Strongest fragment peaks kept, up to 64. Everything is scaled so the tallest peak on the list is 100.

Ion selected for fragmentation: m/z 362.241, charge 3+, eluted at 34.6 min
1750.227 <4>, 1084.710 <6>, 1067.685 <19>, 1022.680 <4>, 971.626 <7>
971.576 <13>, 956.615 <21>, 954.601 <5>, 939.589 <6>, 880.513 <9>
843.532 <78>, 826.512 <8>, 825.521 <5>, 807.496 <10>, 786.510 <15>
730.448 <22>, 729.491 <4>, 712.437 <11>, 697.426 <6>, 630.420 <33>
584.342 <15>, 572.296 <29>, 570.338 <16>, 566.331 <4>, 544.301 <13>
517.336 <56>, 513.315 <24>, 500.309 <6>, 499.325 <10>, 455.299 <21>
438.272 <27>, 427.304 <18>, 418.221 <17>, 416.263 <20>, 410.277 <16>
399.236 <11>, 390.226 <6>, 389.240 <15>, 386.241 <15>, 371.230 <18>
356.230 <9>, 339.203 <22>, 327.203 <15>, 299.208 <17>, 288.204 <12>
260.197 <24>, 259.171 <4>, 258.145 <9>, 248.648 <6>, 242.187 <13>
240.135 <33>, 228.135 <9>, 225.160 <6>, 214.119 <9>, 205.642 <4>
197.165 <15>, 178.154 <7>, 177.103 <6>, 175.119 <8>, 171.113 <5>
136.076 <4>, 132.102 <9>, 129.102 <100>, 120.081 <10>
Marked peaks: 132.102 y1 +L, 260.197 y2 +K, 389.240 y3 +E, 517.336 y4 +K, 259.171 y4^2, 630.420 y5 +I, 729.491 y6 +V, 786.510 y7 +G, 843.532 y8 +G, 956.615 y9 +L, 242.187 b2 +KL, 299.208 b3 +G, 356.230 b4 +G, 455.299 b5 +V, 825.521 b8 +IKE, 371.230 y3-18, 499.325 y4-18, 500.309 y4-17, 826.512 y8-17, 939.589 y9-17, 225.160 b2-17, 339.203 b4-17, 438.272 b5-17, 427.304 a5, 1084.710 precursor, 171.113 int. LG, 214.119 int. GGV, 228.135 int. LGG, 240.135 int. KE-18, 258.145 int. KE, 327.203 int. LGGV, 386.241 int. KEK
Call: KLGGVIKEKL 0.99
Elemental formula: C50H93N13O13
Calculated mass: 1083.7016 Da
Intensity explained: 55%
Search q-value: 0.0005
Likely interfering peptide: GFRGPGPQLR (3+, m/z 362.21): 175.119 y1, 288.204 y2, 416.263 y3, 418.221 b4, 513.315 y4, 570.338 y5, 572.296 b6, 880.513 y8

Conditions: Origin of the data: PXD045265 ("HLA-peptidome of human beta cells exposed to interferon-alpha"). Organism: Homo sapiens. The sample: strain: ECN90 beta-cell line; material: pancreatic beta cells; treatment: interferon-alpha; fraction: odd HPLC fractions pool. Protease digestion: not performed. Instrument used: Q Exactive HF.